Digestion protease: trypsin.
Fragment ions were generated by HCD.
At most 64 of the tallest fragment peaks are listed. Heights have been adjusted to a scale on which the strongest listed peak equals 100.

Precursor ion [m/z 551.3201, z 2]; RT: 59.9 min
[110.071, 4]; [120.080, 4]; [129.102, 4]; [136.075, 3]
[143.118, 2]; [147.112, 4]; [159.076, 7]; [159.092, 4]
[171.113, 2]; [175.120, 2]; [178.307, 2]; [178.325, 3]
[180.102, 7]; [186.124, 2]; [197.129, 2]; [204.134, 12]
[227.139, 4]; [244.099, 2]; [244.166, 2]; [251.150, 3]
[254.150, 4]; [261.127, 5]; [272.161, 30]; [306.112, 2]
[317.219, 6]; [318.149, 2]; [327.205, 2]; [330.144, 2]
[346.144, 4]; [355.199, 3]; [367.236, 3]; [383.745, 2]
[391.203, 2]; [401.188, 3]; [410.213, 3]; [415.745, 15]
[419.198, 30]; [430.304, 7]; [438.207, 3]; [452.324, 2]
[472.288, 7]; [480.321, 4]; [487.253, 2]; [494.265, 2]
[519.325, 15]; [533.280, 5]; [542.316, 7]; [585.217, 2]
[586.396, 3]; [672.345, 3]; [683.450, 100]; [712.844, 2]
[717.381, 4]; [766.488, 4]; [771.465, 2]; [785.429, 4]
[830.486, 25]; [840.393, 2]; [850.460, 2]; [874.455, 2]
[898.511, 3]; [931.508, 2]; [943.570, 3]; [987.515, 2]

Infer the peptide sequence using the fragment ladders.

The precursor at m/z 551.3201 with charge 2+ has a neutral mass of 1100.626 Da.

Here is the y series, read from the C-terminus and starting from water plus a proton (19.018):
y1 147.112: +128.094 = K
y2 204.134: +57.022 = G
y3 317.219: +113.085 = L/I
y4 430.304: +113.085 = L/I
y 586.396: +156.092 = maybe R, or G + V; order not shown
y 683.450: +97.054 = P
y 830.486: +147.036 = M(+15.99)
y 943.570: +113.084 = L/I
Delta mass, final y ion to intact peptide (MH+): 158.06 = maybe A + S, or G + T; order not shown

The b series is read from the N-terminus and starts from a proton (1.007):
b2 159.076: +158.069 = maybe A + S, or G + T; order not shown
b3 272.161: +113.085 = L/I
b4 419.198: +147.037 = M(+15.99)
b 672.345: +253.147 = maybe P + R; order not shown
b 785.429: +113.084 = L/I
b 898.511: +113.082 = L/I
The last b ion falls 185.11 short of MH+ minus water, which corresponds to maybe G + K; order not shown

These singly charged ions give only part of the sequence: (158.069 Da)LM(ox)P(156.092 Da)LLGK. I and L are not distinguished.

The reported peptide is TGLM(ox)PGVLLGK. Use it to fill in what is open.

TG accounts for the 158.069 gap (calc. 158.069).
GV accounts for the 156.092 gap (calc. 156.090).
The whole peptide comes to 1100.626 Da, against 1100.626 measured.

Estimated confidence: confident
Fragment annotation: 683.450 y7, 419.198 b4, 272.161 b3, 830.486 y8, 415.745 y8^2+, 519.325 p-64^2+, 204.134 y2, 159.076 b2, 430.304 y4, 542.316 p-18^2+, 472.288 y9^2+, 317.219 y3, 261.127 int(LM(ox)), 129.102 y1-18, 147.112 y1, 480.321 int(PGVLL), 254.150 b3-18, 766.488 y8-64, 785.429 b8, 367.236 int(PGVL), 672.345 b7, 898.511 b9, 586.396 y6, 401.188 b4-18, 943.570 y9, 355.199 b4-64, 318.149 int(GLM(ox)), 186.124 y2-18, 143.118 int(GL-28), 244.166 a3, 171.113 int(GL), 383.745 y8-64^2+, 391.203 a4